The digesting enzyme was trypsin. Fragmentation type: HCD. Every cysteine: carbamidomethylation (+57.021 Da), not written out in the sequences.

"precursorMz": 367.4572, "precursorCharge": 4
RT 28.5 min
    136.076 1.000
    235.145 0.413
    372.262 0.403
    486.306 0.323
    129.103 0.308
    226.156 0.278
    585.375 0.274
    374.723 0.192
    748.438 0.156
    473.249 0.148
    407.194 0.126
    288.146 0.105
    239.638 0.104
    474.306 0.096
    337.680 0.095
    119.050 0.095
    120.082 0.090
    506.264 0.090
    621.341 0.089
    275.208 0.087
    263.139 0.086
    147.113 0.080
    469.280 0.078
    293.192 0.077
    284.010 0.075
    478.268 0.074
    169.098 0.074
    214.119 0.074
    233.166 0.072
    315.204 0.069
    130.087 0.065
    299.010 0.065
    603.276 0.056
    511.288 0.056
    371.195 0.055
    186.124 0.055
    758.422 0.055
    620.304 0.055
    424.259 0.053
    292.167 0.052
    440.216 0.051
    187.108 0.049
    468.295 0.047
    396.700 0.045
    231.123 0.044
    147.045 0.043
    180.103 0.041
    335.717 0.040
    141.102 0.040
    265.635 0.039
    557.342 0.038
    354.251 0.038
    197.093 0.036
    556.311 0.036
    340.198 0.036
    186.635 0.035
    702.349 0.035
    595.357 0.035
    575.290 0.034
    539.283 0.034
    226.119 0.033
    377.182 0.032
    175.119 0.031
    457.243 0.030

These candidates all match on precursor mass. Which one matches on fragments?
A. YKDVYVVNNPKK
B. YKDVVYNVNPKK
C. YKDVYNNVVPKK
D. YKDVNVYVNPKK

Result: D, YKDVNVYVNPKK. How many b and y ions match? 8 for A, 10 for B, 7 for C and 14 for D.

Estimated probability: 99%
Fragment assignments:
m/z 129.103: y1-18
m/z 130.087: y1-17
m/z 136.076: immonium Y
m/z 147.113: y1
m/z 186.124: int. VN-28
m/z 186.635: y3^2
m/z 214.119: int. VN
m/z 226.156: int. PK
m/z 235.145: y4-17^2
m/z 263.139: int. VY
m/z 275.208: y2
m/z 292.167: b2
m/z 293.192: y5^2
m/z 340.198: int. NPK
m/z 354.251: y3-18
m/z 372.262: y3
m/z 374.723: y6^2
m/z 377.182: int. NVY
m/z 407.194: b3
m/z 424.259: y7^2
m/z 457.243: int. KDVN
m/z 468.295: y4-18
m/z 469.280: y4-17
m/z 478.268: a4
m/z 486.306: y4
m/z 506.264: b4
m/z 585.375: y5
m/z 603.276: b5-17
m/z 620.304: b5
m/z 702.349: b6-17
m/z 748.438: y6